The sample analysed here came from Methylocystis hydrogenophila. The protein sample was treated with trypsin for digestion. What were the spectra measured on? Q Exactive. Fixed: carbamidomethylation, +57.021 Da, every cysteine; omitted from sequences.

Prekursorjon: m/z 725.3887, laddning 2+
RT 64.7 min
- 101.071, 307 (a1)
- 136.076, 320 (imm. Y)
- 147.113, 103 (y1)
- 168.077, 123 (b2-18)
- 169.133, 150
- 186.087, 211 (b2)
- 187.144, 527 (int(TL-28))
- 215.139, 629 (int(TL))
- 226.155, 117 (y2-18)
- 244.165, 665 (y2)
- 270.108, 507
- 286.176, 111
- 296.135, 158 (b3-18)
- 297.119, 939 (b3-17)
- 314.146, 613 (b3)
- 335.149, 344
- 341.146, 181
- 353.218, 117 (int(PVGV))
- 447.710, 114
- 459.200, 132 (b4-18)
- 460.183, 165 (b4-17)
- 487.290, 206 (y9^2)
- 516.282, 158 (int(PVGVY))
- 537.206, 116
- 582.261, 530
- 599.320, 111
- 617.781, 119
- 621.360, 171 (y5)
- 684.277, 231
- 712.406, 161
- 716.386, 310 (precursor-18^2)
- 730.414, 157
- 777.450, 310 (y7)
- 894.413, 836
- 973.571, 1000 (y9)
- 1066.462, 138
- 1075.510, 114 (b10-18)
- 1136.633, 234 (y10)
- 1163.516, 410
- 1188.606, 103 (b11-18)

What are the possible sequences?
QGQYPVGVYTLPK (99%)

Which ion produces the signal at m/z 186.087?
It is b2 at m/z 186.087: the first 2 residues (QG), charge 1+.